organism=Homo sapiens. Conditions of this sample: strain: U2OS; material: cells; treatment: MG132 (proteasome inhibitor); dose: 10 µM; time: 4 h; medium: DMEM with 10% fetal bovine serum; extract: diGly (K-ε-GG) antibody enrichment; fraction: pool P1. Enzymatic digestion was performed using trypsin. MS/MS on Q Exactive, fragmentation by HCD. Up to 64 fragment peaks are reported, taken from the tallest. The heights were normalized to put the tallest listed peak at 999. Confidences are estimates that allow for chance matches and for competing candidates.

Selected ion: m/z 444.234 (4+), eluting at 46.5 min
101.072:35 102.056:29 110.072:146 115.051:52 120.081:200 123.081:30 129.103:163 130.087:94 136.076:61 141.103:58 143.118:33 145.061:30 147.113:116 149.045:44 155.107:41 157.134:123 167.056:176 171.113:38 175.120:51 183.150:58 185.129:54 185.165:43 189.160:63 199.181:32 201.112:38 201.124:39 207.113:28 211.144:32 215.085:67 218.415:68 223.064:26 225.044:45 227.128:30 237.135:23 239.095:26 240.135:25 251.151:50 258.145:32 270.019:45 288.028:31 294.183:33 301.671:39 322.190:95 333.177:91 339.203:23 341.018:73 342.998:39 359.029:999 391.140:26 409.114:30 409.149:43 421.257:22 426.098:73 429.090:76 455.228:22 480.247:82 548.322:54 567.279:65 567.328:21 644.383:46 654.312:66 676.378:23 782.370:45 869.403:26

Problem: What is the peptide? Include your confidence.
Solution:
* LALHVEK[GG]SGASSFGEK	99%

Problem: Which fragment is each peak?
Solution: 102.056 -> immonium E | 110.072 -> immonium H | 120.081 -> immonium F | 129.103 -> y1-H2O | 130.087 -> y1-NH3 | 147.113 -> y1 | 157.134 -> a2 | 185.129 -> b2 | 258.145 -> y2-H2O | 322.190 -> int. ALH | 333.177 -> y3 | 421.257 -> int. ALHV | 480.247 -> y4 | 567.279 -> y5 | 654.312 -> y6 | 782.370 -> y8 | 869.403 -> y9

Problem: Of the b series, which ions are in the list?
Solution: b2.

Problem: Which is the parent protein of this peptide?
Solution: Mediator of RNA polymerase II transcription subunit 16 (MED16, Q9Y2X0), residues 143 to 158.

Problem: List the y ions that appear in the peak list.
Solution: y1, y3, y4, y5, y6, y8 and y9.

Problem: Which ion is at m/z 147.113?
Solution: Assignment for m/z 147.113: y1, i.e. the last residue (K), charge 1+.